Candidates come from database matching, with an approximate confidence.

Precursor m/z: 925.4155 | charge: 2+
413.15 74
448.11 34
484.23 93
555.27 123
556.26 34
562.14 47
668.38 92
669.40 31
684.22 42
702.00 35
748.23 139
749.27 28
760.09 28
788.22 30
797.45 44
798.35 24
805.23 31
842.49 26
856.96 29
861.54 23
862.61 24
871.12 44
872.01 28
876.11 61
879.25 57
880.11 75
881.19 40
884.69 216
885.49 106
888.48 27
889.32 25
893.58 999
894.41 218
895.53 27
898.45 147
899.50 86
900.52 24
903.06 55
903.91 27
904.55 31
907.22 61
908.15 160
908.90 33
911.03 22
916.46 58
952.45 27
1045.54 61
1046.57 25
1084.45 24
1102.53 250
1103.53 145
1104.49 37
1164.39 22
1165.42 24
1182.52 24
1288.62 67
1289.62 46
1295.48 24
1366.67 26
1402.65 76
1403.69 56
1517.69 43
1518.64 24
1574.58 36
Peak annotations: 413.15 [y3], 448.11 [b3], 484.23 [y4], 555.27 [y5], 556.26 [y5 13C], 562.14 [b4], 668.38 [y6], 669.40 [y6 13C], 702.00 [y12^2], 748.23 [b5], 749.27 [b5 13C], 788.22 [b6-17], 797.45 [y7], 798.35 [y7 13C], 805.23 [b6], 898.45 [y8], 899.50 [y8 13C], 916.46 [precursor-18^2], 952.45 [b7], 1045.54 [y9], 1046.57 [y9 13C], 1084.45 [y10-18], 1102.53 [y10], 1103.53 [y10 13C], 1164.39 [b9-18], 1165.42 [b9-17], 1182.52 [b9], 1288.62 [y11], 1289.62 [y11 13C], 1295.48 [b10], 1366.67 [b11], 1402.65 [y12], 1403.69 [y12 13C], 1517.69 [y13], 1518.64 [y13 13C], 1574.58 [b13]
Best candidate: (+57.02)-M(+15.99)QDNWGFTELAAHTR
Certainty: 0.70
Also possible: something else, 0.30
Observed mass: 1848.816 Da

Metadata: The sample material stems from Mycobacterium tuberculosis variant bovis BCG. Conditions of this sample: strain: BCG; material: membrane vesicles; extract: SDS-PAGE in-gel tryptic digest. The protein sample was treated with trypsin for digestion. The mass spectrometer was LTQ Orbitrap Velos Pro. Fragment tolerance: 0.5 m/z.